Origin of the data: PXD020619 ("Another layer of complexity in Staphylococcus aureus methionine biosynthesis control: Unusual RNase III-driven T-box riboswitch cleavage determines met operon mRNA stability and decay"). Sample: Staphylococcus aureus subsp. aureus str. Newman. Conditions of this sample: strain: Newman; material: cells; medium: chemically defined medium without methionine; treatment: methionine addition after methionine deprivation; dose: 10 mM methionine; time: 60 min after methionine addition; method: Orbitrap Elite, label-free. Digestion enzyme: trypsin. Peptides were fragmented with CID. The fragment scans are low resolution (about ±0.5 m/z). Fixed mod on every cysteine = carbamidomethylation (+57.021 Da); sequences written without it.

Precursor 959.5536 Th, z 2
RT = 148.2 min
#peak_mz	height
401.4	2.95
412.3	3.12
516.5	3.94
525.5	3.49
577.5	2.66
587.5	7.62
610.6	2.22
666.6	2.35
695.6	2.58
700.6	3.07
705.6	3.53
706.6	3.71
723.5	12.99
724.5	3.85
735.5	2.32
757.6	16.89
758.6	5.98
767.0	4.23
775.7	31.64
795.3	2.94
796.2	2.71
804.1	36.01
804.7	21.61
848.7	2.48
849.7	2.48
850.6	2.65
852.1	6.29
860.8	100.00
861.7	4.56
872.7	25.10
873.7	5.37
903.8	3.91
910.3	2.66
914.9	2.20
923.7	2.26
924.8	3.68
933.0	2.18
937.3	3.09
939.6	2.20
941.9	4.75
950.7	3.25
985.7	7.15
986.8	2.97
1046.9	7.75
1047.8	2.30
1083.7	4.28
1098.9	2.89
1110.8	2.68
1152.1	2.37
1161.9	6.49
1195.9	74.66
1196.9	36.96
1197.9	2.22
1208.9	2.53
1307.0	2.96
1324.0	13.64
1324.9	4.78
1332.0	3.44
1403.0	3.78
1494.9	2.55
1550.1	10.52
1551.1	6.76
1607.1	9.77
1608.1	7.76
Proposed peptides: {"VVIGPEQPLIDGLADILR": 0.99}
Modified residues: none
Calculated monoisotopic mass: 1917.0935 Da
Mass error: -0.5 ppm
Explained intensity: 82%
From protein: Phosphoribosylamine--glycine ligase (purD, P65895)
Protein positions: 67-84
Observed mass: 1917.093 Da
Specificity: one end was not made by the enzyme
Stretches of unproven order: P5-E6, I16-R18
Identified fragments:
401.4  y3
516.5  y4
577.5  b6-H2O
587.5  y5
695.6  a7
700.6  y6
705.6  b7-H2O
706.6  b7-NH3
723.5  b7
724.5  b7 13C
757.6  y7
758.6  y7 13C
775.7  y14²⁺
804.1  y15²⁺
860.8  y16²⁺
872.7  y8
873.7  y8 13C
910.3  y17²⁺
950.7  prec-H2O²⁺
985.7  y9
986.8  y9 13C
1046.9  b10
1047.8  b10 13C
1098.9  y10
1161.9  b11
1195.9  y11
1196.9  y11 13C
1324.0  y12
1324.9  y12 13C
1332.0  b13
1403.0  b14
1550.1  y14
1551.1  y14 13C
1607.1  y15
1608.1  y15 13C